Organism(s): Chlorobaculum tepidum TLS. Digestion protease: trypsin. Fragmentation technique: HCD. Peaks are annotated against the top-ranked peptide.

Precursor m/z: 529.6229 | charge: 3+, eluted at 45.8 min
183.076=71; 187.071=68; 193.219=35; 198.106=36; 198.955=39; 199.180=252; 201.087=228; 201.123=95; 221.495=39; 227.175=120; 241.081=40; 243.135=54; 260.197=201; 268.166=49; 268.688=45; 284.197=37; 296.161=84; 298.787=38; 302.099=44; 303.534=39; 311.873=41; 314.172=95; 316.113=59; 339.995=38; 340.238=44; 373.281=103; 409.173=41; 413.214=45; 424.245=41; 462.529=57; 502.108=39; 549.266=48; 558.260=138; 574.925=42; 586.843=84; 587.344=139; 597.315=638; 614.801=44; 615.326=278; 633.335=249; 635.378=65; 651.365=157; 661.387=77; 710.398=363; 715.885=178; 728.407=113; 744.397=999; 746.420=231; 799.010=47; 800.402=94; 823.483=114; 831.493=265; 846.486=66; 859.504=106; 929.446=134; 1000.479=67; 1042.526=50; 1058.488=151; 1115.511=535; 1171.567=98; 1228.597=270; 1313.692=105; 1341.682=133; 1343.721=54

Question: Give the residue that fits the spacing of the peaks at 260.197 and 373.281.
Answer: Gap 113.084: leucine or isoleucine (L/I), residue mass 113.084.

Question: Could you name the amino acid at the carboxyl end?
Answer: K, lysine.

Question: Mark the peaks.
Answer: y13²⁺ at 744.397 | y2 at 260.197 | y12²⁺ at 715.885 | y11²⁺ at 651.365 | y3 at 373.281 | y10²⁺ at 586.843 | y5 at 635.378 | int. GEE at 316.113

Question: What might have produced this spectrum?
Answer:
- VGEEGRPNIFDIIK | near certain

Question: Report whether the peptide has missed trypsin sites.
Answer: Zero missed sites.

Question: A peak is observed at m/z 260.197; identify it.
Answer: Identity of m/z 260.197: y2 - the last 2 residues (IK), charge 1+.

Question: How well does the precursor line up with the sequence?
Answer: That is an error of +0.3 ppm, since the calculated m/z is 529.6227.